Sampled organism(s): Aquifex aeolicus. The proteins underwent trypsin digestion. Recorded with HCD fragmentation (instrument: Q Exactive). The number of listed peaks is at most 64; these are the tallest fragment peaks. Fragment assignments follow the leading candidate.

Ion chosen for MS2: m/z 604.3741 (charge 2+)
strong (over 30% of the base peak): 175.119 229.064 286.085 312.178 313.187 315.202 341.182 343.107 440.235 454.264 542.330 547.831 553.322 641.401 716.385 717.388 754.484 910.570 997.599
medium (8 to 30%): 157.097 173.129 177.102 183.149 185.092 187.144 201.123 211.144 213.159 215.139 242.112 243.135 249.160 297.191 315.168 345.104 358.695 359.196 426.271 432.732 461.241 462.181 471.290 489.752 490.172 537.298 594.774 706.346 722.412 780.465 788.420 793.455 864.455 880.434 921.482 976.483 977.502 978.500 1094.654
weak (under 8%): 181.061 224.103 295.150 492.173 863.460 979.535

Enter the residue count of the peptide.
Its length is 13 residues.

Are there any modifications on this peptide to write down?
No, there is none to report.

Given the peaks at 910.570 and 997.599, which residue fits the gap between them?
Here the gap is 87.029, a match for serine (S) with its residue mass of 87.032.

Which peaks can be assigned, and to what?
| m/z | ion |
|---|---|
| 315.20 | y3 |
| 471.29 | y5 |
| 542.33 | y6 |
| 641.40 | y7 |
| 754.48 | y8 |
| 910.57 | y10 |
| 997.60 | y11 |
| 1094.65 | y12 |
| 547.83 | y12^2 |
| 211.14 | b2 |
| 454.26 | b5 |
| 201.12 | y2-NH3 |
| 297.19 | y3-H2O |
| 183.15 | a2 |
| 426.27 | a5 |
| 224.10 | int. PSG-H2O |
| 242.11 | int. PSG |
| 341.18 | int. PSGV |

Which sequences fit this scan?
IPSGVLVAGVPAK, very high